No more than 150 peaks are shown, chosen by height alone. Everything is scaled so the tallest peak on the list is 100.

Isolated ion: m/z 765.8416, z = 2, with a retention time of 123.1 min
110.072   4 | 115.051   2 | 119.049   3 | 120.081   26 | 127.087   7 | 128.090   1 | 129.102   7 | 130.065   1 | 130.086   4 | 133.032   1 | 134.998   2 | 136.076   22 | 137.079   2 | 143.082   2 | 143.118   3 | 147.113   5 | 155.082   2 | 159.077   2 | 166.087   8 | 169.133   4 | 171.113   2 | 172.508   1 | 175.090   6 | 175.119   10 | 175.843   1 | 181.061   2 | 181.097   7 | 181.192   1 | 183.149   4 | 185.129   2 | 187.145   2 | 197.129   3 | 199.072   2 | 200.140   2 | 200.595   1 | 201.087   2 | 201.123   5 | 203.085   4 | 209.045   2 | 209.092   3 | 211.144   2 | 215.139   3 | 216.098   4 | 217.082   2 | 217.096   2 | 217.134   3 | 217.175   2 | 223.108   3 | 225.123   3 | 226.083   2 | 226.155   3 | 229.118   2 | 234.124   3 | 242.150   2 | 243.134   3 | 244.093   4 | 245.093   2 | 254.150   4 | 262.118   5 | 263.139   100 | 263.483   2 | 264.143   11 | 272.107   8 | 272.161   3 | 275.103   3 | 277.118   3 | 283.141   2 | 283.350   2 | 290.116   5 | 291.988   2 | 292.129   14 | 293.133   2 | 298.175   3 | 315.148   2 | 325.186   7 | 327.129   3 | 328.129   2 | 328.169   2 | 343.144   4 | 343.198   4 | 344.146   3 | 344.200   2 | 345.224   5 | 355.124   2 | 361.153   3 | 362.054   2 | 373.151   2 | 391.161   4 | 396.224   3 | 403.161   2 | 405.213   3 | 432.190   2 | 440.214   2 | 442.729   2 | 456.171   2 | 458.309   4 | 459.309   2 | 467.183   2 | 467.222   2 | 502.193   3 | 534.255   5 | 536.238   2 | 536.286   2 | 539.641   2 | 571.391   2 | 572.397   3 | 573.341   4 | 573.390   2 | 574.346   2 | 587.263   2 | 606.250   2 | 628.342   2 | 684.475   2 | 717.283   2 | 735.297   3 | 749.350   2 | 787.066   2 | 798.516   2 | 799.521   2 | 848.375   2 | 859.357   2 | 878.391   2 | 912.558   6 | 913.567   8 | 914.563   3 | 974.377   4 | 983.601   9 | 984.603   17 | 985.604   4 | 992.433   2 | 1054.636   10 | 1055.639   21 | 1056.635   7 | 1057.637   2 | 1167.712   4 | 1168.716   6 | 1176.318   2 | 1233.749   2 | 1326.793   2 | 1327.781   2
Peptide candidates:
* YQLESQENFEPF: near certain
Elemental formula: C70H95N15O24 | Calculated mass: 1529.6674 Da | Precursor error: +0.8 ppm | Share of listed intensity explained: 34% | Bonds covered: 8 of 11 | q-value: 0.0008 | Precursor neutral mass: 1529.669 Da
Peak assignments: Imm-F = 120.081; Imm-Y = 136.076; Imm-Y isotope = 137.079; y1 = 166.087; y2 = 263.139; y2 isotope = 264.143; b2-17 = 275.103; b2 = 292.129; b2 isotope = 293.133; internal ENF-18 = 373.151; internal ENF = 391.161; b3 = 405.213; b4 = 534.255; b6 = 749.350; b7 = 878.391; b8 = 992.433

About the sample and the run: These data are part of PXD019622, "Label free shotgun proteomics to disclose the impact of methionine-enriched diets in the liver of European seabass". Species sampled: Dicentrarchus labrax. European seabass juveniles were fed plant-based diets with four dietary methionine levels (0.77%, 1%, 1.36% and 1.66% w/w; 1% is the reference diet) for 85 days in triplicate tanks. Liver proteomes of three fish per tank (nine per diet) were compared by label-free shotgun proteomics to assess the hepatic response to methionine supplementation. Recorded for this sample: material: liver; time: 85 days of feeding. The protein sample was treated with trypsin for digestion. Measured on Q Exactive.